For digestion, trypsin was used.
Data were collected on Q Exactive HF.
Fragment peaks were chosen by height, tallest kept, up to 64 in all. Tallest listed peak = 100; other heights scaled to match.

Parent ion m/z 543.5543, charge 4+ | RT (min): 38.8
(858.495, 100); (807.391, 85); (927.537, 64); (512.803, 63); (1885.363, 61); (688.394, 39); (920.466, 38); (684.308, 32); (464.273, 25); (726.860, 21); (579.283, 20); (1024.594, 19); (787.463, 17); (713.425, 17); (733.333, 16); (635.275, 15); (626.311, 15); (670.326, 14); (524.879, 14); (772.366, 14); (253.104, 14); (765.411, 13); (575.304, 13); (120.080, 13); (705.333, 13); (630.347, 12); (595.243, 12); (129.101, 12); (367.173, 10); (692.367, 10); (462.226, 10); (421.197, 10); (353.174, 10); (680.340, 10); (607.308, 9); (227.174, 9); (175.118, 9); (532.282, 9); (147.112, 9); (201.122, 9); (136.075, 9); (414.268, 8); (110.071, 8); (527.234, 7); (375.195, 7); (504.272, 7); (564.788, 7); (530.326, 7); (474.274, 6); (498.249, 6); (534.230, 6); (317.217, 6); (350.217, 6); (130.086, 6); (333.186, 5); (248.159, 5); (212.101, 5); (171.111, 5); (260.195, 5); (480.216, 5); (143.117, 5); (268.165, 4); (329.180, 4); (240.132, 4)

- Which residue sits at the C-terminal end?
  Lysine (K).

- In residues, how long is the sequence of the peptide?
  Number of residues: 19.

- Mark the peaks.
  147.112 (y1+); 260.195 (y2+); 927.537 (y8+); 464.273 (y8++); 1024.594 (y9+); 512.803 (y9++); 350.217 (b3+); 579.283 (b5+); 692.367 (b6+); 807.391 (b7+); 920.466 (b8+); 129.101 (y1-H2O+); 130.086 (y1-NH3+); 480.216 (internal-LHND); 110.071 (H immonium)

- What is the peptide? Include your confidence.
  1. VLHNDIDLLNPPAELEKLK 0.99